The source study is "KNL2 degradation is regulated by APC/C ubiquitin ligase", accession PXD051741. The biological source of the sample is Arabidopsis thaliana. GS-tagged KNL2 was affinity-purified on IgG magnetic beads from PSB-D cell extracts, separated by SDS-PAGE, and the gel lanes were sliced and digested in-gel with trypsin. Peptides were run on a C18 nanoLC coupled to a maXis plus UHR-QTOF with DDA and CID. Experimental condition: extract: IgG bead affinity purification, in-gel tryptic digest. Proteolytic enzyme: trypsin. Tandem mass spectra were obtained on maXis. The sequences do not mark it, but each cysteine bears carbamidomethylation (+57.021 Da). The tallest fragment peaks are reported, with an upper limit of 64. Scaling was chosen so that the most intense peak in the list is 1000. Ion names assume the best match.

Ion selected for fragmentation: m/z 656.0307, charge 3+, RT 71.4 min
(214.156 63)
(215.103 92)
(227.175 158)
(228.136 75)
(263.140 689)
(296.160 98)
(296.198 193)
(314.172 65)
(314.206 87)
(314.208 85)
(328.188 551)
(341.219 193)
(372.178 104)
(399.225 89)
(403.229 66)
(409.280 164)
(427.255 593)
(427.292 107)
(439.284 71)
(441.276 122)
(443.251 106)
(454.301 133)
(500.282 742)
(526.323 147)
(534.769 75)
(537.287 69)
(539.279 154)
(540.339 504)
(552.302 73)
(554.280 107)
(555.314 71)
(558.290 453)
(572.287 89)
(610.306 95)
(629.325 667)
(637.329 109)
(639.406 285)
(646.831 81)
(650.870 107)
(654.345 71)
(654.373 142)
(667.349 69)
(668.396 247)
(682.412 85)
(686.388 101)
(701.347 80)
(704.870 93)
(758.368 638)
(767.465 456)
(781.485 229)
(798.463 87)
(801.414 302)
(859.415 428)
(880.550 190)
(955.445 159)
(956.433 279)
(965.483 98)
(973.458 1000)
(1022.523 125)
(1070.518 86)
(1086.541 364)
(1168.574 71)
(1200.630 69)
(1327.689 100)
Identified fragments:
- 403.229: y3
- 500.282: y4
- 629.325: y5
- 758.368: y6
- 859.415: y7
- 973.458: y8
- 1086.541: y9
- 1327.689: y11
- 328.188: b3
- 427.255: b4
- 540.339: b5
- 639.406: b6
- 767.465: b7
- 880.550: b8
- 955.445: y8-18
- 956.433: y8-17
- 534.769: y9-18(2+)
- 704.870: y12-18(2+)
- 215.103: int(VD)
- 227.175: int(LL)
- 228.136: int(VQ)
- 314.172: int(VDV)
- 341.219: int(LVQ)
- 454.301: int(LVQL)
Proposed peptides: {"IVDVLVQLLNTEEPVER": "99%"}
Calculated mass: 1965.0783 Da | Cleavages seen: 12 of 16 | Observed mass: 1965.070 Da